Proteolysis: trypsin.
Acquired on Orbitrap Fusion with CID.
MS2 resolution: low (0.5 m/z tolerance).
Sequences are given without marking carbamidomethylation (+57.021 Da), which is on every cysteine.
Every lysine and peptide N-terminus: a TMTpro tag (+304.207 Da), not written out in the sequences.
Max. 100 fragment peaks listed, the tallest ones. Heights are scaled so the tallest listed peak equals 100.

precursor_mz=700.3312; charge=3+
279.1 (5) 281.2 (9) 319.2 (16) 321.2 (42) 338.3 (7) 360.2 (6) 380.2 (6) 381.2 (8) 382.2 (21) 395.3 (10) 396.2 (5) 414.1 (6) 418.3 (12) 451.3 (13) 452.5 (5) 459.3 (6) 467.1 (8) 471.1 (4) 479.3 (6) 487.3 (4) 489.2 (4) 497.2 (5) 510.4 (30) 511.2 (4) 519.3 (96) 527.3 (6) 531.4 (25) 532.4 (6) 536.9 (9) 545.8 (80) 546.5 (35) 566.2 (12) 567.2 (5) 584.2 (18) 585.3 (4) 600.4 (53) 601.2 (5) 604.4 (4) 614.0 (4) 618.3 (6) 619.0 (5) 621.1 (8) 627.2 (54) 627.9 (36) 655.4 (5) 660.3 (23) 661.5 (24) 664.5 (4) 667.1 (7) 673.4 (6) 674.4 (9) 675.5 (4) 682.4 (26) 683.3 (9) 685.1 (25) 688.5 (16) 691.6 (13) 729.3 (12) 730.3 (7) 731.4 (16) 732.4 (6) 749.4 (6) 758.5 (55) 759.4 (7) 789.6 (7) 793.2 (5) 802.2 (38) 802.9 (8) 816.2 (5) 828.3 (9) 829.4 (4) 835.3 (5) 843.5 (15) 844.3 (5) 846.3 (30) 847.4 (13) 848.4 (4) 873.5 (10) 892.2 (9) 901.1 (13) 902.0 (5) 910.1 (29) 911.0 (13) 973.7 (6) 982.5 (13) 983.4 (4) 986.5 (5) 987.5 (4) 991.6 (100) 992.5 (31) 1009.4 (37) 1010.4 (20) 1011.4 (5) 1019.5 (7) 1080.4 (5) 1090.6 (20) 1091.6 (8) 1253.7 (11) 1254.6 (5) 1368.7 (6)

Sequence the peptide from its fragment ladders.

With m/z 700.3312 and charge 3+, the precursor has a neutral mass of 2097.972 Da.

y ions in order from the C-terminus, measured from water plus a proton (19.018):
y2 281.2: +262.2 = perhaps D + F, or D + M(+15.99), or M + M, or V + Y (order unknown)
y4 497.2: +216.0 = perhaps D + T, or E + S (order unknown)
y5 584.2: +87.0 = S
y6 731.4: +147.2 = F
y7 846.3: +114.9 = D
y8 1009.4: +163.1 = Y
y9 1080.4: +71.0 = A
From the final y ion to the whole peptide (MH+): 1018.6 = unidentified residues

b series, read from the N-terminus, beginning at a proton (1.007):
b1 418.3: +417.3 = L/I with the terminal +304.21
b2 531.4: +113.1 = L/I
b3 660.3: +128.9 = E
b4 789.6: +129.3 = E
b6 1019.5: +229.9 = perhaps D + D, or E + T, or M + V (order unknown)
b7 1090.6: +71.1 = A
b8 1253.7: +163.1 = Y
b9 1368.7: +115.0 = D

What the steps support is LLEE[229.9 Da]AYDFS[216.0 Da][262.2 Da]; they leave the rest open. L is written for L/I.

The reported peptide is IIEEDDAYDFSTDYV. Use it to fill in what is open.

- DD: calculated 230.054, observed 229.9
- TD: calculated 216.075, observed 216.0
- YV: calculated 262.132, observed 262.2
Calculated mass 2097.959 Da; observed 2097.972 Da.

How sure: secure, 99%
Ions assigned: 281.2 [y2]; 395.3 [b4++]; 418.3 [b1]; 479.3 [y4-H2O]; 497.2 [y4]; 510.4 [b6++]; 531.4 [b2]; 532.4 [b2 13C]; 536.9 [b7-H2O++]; 545.8 [b7++]; 566.2 [y5-H2O]; 567.2 [y5-H2O 13C]; 584.2 [y5]; 585.3 [y5 13C]; 618.3 [b8-H2O++]; 627.2 [b8++]; 660.3 [b3]; 685.1 [b9++]; 731.4 [y6]; 732.4 [y6 13C]; 758.5 [b10++]; 789.6 [b4]; 802.2 [b11++]; 828.3 [y7-H2O]; 829.4 [y7-H2O 13C]; 843.5 [b12-H2O++]; 846.3 [y7]; 847.4 [y7 13C]; 901.1 [b13-H2O++]; 910.1 [b13++]; 982.5 [b14-H2O++]; 991.6 [b14++]; 1009.4 [y8]; 1010.4 [y8 13C]; 1019.5 [b6]; 1080.4 [y9]; 1090.6 [b7]; 1091.6 [b7 13C]; 1253.7 [b8]; 1254.6 [b8 13C]; 1368.7 [b9]